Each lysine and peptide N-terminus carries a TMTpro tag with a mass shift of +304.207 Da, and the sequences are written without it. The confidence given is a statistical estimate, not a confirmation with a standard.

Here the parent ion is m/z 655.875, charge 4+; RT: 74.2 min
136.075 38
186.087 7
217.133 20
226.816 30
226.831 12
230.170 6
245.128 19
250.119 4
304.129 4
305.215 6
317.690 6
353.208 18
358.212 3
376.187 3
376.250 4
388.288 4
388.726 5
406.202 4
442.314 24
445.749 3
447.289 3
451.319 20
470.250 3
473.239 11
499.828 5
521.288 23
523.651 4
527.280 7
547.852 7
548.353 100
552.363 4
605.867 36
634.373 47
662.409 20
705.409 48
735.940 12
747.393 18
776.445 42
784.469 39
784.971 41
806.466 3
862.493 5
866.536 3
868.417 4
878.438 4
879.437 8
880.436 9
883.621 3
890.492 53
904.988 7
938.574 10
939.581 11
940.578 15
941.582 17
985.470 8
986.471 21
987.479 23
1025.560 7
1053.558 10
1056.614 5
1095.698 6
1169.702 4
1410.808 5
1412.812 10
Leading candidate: SELAANYPFIDPDKK 99%
Intensity explained: 67%; Bond coverage: 13 of 14; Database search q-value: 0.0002; Residues whose order the peaks leave open: S1-E2
Identified fragments:
y4²⁺	548.353
b6	890.492
b4	705.409
b3	634.373
b5	776.445
y8²⁺ M+1	784.971
y8²⁺	784.469
immonium Y	136.075
y5²⁺	605.867
y2²⁺	442.314
b2	521.288
y1	451.319
internal PF-CO	217.133
y6²⁺	662.409
internal PF	245.128
y7²⁺	735.940
internal PFID	473.239
b7	1053.558
internal AN	186.087
a7	1025.560
tag ion	305.215
y4	1095.698
a6	862.493
y3²⁺	499.828
internal FID	376.187
y2	883.621
internal PFI	358.212

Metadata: The protease used was trypsin. Note that the instrument was Orbitrap Fusion Lumos.